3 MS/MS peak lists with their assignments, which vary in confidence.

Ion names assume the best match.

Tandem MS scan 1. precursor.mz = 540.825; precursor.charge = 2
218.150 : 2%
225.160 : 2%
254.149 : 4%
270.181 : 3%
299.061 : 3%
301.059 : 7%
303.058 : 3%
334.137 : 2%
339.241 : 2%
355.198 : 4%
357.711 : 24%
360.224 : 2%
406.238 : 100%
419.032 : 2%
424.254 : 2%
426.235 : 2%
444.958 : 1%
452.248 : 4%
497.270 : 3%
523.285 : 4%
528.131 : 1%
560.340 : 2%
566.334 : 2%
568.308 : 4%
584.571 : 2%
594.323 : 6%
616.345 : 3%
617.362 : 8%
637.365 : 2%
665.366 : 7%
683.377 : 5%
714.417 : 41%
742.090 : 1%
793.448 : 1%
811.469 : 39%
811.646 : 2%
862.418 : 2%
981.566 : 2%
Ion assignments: 218.150 [y2], 360.224 [y4], 560.340 [y5], 617.362 [y6], 714.417 [y7], 357.711 [y7^2], 811.469 [y8], 406.238 [y8^2], 981.566 [y10], 270.181 [b3], 355.198 [internal-PGK[Lactyl]], 426.235 [internal-PGK[Lactyl]A], 452.248 [internal-PPGK[Lactyl]], 497.270 [internal-PGK[Lactyl]AA], 523.285 [internal-PPGK[Lactyl]A], 568.308 [internal-PGK[Lactyl]AAA], 594.323 [internal-PPGK[Lactyl]AA]
Best hit: VGLPPGK[Lactyl]AAAK
Assignment confidence: moderate
Close rivals: none found

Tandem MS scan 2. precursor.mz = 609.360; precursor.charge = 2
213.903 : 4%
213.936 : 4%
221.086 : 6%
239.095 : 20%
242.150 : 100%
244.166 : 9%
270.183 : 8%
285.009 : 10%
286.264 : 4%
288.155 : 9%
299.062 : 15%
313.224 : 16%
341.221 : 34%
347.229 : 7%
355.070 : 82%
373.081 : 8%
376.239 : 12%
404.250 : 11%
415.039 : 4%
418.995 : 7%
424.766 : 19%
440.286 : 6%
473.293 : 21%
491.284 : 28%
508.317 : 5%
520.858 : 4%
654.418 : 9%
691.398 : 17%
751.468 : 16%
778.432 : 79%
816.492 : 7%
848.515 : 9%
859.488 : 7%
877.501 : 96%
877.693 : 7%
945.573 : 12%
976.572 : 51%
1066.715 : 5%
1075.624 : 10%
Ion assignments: 347.229 [y3], 404.250 [y4], 491.284 [y5], 691.398 [y6], 778.432 [y7], 877.501 [y8], 976.572 [y9], 242.150 [b3], 341.221 [b4], 440.286 [b5], 859.488 [y8-18], 313.224 [a4], 270.183 [internal-AVV], 288.155 [internal-SK[Lactyl]]
Best hit: AAVVVSK[Lactyl]SGSLK
Assignment confidence: moderate
Close rivals: none found

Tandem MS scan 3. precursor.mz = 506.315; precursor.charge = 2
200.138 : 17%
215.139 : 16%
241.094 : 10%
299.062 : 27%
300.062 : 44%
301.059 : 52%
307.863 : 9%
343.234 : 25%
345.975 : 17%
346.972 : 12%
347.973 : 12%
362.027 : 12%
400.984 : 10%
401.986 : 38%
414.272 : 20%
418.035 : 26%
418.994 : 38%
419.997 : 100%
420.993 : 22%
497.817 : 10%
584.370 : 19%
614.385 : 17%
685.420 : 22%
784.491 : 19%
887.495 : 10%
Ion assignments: 343.234 [y3], 414.272 [y4], 614.385 [y5], 685.420 [y6], 784.491 [y7], 200.138 [a2]
Best hit: QVVAK[Lactyl]APVK
Assignment confidence: strong
Close rivals: none found
Bonds covered: 5 of 8
Order not shown by the fragments: Q1-V2, P7-K9

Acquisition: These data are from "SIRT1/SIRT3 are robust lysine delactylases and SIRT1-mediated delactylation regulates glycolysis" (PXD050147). Sample source (organism): Homo sapiens. The proteins were cleaved with trypsin. Mass spectrometer: Q Exactive HF. Fragmentation method: HCD.